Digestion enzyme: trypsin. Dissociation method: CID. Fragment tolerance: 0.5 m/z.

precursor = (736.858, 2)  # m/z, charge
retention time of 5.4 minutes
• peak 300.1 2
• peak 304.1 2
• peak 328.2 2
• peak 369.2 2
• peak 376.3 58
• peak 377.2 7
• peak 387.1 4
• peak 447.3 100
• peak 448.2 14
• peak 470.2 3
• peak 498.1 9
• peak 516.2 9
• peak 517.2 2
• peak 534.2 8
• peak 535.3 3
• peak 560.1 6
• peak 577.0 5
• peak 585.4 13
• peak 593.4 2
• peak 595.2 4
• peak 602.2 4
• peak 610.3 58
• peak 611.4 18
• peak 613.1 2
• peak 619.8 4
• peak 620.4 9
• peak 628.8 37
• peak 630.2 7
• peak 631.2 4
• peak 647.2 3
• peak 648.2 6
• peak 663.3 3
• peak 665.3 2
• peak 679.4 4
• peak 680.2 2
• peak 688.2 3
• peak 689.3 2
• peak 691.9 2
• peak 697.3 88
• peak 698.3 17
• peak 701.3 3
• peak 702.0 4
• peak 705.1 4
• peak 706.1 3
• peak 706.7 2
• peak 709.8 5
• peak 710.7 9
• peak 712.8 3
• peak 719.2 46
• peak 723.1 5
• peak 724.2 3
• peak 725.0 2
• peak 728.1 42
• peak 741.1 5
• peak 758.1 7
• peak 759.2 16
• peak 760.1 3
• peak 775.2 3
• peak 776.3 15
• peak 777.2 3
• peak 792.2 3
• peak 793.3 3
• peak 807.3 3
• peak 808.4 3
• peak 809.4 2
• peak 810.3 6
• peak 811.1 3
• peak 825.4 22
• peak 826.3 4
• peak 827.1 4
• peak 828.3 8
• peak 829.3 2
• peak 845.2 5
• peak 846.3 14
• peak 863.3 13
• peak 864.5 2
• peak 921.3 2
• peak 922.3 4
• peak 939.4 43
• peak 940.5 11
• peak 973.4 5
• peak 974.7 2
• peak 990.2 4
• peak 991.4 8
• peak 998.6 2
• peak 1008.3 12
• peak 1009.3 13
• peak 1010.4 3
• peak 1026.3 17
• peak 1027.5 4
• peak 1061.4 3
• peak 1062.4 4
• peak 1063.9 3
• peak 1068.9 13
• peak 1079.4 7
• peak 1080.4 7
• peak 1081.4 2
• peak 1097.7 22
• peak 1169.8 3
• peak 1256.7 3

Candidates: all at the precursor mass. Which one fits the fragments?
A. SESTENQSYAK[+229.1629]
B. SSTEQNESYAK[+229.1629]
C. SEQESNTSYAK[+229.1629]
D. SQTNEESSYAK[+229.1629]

A = SESTENQSYAK[+229.1629]. Totals of matched b and y ions: 19 for A, 12 for B, 10 for C and 11 for D.

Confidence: 99%
Assignments: 376.3 [y1], 387.1 [b4-18], 447.3 [y2], 448.2 [y2 iso1], 516.2 [b5-18], 517.2 [b5-18 iso1], 534.2 [b5], 535.3 [b5 iso1], 585.4 [y8^2+], 593.4 [y3-17], 610.3 [y3], 611.4 [y3 iso1], 628.8 [y9^2+], 630.2 [b6-18], 648.2 [b6], 679.4 [y4-18], 680.2 [y4-18 iso1], 697.3 [y4], 698.3 [y4 iso1], 728.1 [prec-18^2+], 759.2 [b7-17], 760.1 [b7-17 iso1], 776.3 [b7], 777.2 [b7 iso1], 808.4 [y5-17], 809.4 [y5-17 iso1], 825.4 [y5], 826.3 [y5 iso1], 846.3 [b8-17], 863.3 [b8], 864.5 [b8 iso1], 939.4 [y6], 940.5 [y6 iso1], 1008.3 [b9-18], 1009.3 [b9-17], 1010.4 [b9-17 iso1], 1026.3 [b9], 1079.4 [b10-18], 1080.4 [b10-17], 1081.4 [b10-17 iso1], 1256.7 [y9]